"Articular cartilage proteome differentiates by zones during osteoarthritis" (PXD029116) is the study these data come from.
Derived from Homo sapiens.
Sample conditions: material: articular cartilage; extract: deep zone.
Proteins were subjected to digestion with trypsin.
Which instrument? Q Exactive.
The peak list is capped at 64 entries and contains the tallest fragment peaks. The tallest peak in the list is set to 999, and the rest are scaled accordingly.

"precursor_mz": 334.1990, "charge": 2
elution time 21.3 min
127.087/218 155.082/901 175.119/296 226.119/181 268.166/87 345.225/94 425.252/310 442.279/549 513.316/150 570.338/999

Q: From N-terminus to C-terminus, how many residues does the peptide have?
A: 7 amino acid residues.

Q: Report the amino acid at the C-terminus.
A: Arginine [R].

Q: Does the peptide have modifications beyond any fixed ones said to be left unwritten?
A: None.

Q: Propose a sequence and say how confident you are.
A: PGAPGLR (confidence 99%)

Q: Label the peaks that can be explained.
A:
* 175.119 = y1
* 345.225 = y3
* 442.279 = y4
* 513.316 = y5
* 570.338 = y6
* 155.082 = b2
* 226.119 = b3
* 425.252 = y4-NH3
* 127.087 = a2
* 268.166 = internal-PGL

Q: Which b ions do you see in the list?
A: b2 and b3.

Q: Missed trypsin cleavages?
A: None present.

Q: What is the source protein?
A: Collagen alpha-1(II) chain (COL2A1, P02458), residues 623 to 629; the same sequence is also encoded elsewhere (other genes: 2).

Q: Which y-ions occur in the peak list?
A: y1, y3, y4, y5 and y6.